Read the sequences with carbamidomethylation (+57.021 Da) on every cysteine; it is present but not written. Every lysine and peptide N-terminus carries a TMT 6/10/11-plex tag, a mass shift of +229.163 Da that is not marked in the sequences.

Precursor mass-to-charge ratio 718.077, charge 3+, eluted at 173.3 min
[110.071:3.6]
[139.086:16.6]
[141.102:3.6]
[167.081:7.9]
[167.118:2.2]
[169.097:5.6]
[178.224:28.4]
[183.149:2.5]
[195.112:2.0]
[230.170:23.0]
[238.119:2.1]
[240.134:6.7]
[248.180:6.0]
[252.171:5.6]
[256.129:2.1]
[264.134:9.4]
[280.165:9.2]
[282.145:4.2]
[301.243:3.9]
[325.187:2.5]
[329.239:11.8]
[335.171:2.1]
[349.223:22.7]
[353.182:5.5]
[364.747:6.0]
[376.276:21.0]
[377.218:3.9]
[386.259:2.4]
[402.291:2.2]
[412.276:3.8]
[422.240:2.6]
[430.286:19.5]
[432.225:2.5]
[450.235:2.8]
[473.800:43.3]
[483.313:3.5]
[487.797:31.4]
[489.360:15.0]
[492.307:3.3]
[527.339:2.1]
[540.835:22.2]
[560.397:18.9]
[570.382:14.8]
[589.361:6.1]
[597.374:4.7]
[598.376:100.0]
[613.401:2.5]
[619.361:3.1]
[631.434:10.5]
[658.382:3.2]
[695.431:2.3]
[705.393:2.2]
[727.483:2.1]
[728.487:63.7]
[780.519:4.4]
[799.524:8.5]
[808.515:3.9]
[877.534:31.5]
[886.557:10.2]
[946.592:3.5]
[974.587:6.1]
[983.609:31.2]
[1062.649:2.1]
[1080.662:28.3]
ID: VTPAPLS(+79.97)PPPSAPAALK - very strong, 99%
Modifications: phosphorylation on S7; Formula: C91[13C]8H165N20[15N]2O28P; Theoretical neutral mass: 2151.2110 Da; Explained intensity: 71%; Cleavages seen: 16 of 16; Protein: Sterol regulatory element-binding protein 1 (Srebf1, Q9WTN3); Protein positions: 90-106; Neutral mass: 2151.209 Da; Order taken from the database: none
Peak annotations: 376.276 y1 +K; 489.360 y2 +L; 560.397 y3 +A; 631.434 y4 +A; 728.487 y5 +P; 364.747 y5(2+); 799.524 y6 +A; 886.557 y7 +S; 983.609 y8 +P; 492.307 y8(2+); 1080.662 y9 +P; 540.835 y9(2+); 589.361 y10(2+) +P; 329.239 b1 +V; 430.286 b2 +T; 527.339 b3 +P; 598.376 b4 +A; 695.431 b5 +P; 808.515 b6 +L; 1062.649 y9-18; 412.276 b2-18; 877.534 b7-98; 974.587 b8-98; 301.243 a1; 402.291 a2; 570.382 a4; 780.519 a6; 141.102 internal PA-28; 167.118 internal PP-28; 169.097 internal PA; 195.112 internal PP; 238.119 internal PSA-18; 240.134 internal APA; 256.129 internal PSA; 264.134 internal PPS-18; 282.145 internal PPS; 353.182 internal PPSA; 450.235 internal PPPSA; 230.170 whole tag

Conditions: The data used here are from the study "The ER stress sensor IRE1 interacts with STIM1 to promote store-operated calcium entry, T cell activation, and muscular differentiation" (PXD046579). Organism: Mus musculus. Proteolytic enzyme: trypsin. Mass spectrometer: Orbitrap Fusion Lumos. Fragmentation method: HCD.